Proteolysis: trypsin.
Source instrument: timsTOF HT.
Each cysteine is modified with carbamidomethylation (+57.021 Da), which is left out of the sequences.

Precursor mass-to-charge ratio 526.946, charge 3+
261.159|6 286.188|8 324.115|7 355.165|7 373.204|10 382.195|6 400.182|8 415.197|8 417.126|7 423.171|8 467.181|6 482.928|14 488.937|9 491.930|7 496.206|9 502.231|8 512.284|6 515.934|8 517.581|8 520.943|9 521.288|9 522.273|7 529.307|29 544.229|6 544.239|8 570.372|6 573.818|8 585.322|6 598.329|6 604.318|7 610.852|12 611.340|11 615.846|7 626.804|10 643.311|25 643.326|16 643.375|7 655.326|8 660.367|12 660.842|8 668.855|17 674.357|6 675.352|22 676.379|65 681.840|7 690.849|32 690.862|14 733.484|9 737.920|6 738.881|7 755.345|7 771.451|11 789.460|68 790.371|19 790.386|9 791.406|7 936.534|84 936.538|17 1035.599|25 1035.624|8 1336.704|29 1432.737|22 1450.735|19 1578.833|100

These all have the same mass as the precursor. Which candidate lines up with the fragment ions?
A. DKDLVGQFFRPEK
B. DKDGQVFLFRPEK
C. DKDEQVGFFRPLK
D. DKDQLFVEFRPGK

B: DKDGQVFLFRPEK. Series b and y, matched ions: 5 for A, 11 for B, 2 for C and 2 for D.

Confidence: 0.99
Identified fragments:
- precursor, 1578.83
- y7, 936.53
- y6, 789.46
- y5, 676.38
- y4, 529.31
- b6, 643.31
- y8, 1035.60
- b12, 1432.74
- b7, 790.37
- b11-H2O++, 643.33
- y10++, 610.85
- y6-H2O, 771.45
- y3, 373.20
- precursor-H2O+++, 520.94
- b5, 544.24
- internal-DGQV, 400.18
- y9-NH3++, 573.82
- internal-FL, 261.16
- y4-NH3, 512.28